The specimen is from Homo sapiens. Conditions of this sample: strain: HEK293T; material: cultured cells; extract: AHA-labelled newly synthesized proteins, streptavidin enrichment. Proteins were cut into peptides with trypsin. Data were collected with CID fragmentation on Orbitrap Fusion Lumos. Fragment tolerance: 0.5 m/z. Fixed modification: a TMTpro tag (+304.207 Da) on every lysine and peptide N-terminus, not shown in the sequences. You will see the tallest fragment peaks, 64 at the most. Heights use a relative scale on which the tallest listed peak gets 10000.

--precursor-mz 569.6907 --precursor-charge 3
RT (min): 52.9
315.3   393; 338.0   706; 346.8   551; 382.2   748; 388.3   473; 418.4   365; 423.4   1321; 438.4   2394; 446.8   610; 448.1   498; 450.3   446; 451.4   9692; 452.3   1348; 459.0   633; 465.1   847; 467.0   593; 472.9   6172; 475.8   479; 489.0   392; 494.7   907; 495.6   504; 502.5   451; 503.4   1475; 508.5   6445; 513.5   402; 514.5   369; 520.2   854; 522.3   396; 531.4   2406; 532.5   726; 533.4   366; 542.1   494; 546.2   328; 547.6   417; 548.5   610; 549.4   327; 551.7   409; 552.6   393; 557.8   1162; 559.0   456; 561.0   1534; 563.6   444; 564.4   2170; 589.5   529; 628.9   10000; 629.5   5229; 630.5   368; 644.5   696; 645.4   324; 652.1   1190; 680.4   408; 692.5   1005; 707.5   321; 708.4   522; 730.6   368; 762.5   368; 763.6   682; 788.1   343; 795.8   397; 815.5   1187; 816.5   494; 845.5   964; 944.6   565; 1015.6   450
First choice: ILAQDVAQLK
Estimated probability: 0.99
Chemical formula: C65[13C]14H137N15[15N]4O21
Calculated monoisotopic mass: 1706.0588 Da
Error: -5.0 ppm
Cleavages seen: 8 of 9
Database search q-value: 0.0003
Species: Homo sapiens
Observed mass: 1706.050 Da
Residues whose order the peaks leave open: A3-Q4
Explained peaks: 628.9 = b9++, 451.4 = y1, 508.5 = b7++, 472.9 = b6++, 531.4 = b2, 564.4 = y2, 503.4 = a2, 452.3 = y1 M+1, 423.4 = b5++, 692.5 = y3, 845.5 = b5, 532.5 = b2 M+1, 763.6 = y4, 944.6 = b6, 1015.6 = b7, 730.6 = b4, 418.4 = b1